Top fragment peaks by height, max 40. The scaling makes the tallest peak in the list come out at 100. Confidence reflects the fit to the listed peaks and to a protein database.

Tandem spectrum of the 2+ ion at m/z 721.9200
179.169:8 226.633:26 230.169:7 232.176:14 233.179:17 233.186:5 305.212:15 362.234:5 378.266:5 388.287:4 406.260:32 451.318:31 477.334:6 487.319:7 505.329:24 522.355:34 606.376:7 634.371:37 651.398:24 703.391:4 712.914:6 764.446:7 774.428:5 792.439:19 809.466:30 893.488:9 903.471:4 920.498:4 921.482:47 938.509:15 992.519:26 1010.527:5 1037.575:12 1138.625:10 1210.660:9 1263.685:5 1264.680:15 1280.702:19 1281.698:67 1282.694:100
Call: [TMTpro]-TVESAEAK[TMTpro], firm
Formula: C50[13C]14H109N11[15N]4O21
Calculated mass: 1441.8274 Da
Explained intensity: 56%
Bonds covered: 6 of 7
Protein match: Titin (Ttn, A0A5K1VVQ9)
Taxon: Mus musculus
Measured neutral mass: 1441.825 Da
Order not shown by the fragments: S4-A5
Labelled peaks: y1 = 451.318, y2 = 522.355, y3 = 651.398, y5 = 809.466, y6 = 938.509, y7 = 1037.575, b1 = 406.260, b2 = 505.329, b3 = 634.371, b5 = 792.439, b6 = 921.482, b7 = 992.519, y6-H2O = 920.498, b2-H2O = 487.319, b4-H2O = 703.391, b5-H2O = 774.428, b6-H2O = 903.471, a1 = 378.266, a2 = 477.334, a3 = 606.376, a5 = 764.446, a6 = 893.488, precursor-H2O(2+) = 712.914, intact tag = 305.212

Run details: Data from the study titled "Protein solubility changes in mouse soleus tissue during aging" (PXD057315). In terms of species, the sample is from Mus musculus. Experimental condition: run type: fraction series; material: soleus muscle; fraction: 54. Digestion protease: trypsin. Acquisition: HCD on Orbitrap Exploris 480.